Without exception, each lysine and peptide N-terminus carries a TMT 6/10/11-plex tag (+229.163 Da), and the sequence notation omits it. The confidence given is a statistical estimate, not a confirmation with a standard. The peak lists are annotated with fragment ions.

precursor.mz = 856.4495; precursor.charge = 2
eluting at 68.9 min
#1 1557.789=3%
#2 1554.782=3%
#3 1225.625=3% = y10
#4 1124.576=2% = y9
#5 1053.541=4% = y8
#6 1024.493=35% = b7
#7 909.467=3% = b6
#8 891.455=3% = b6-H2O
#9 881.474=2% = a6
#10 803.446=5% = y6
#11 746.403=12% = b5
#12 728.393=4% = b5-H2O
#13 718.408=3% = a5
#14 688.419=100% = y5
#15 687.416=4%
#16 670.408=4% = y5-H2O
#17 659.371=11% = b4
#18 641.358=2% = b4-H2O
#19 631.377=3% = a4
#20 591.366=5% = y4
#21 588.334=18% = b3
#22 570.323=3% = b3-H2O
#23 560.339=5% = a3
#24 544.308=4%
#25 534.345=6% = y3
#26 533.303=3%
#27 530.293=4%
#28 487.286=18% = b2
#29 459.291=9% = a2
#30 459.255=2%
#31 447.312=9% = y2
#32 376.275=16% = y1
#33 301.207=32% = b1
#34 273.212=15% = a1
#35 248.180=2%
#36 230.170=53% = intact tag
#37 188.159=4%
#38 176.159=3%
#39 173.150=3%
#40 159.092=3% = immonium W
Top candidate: AWTASYDPGSAK, very strong
Molecular formula: C72[13C]8H120N16[15N]2O23
Bond coverage: 11 of 11
Observed mass: 1710.884 Da

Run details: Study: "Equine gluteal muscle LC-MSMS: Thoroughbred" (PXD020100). The sample originates from Equus caballus. Peptides were generated by digestion with trypsin. Recorded on Q Exactive HF.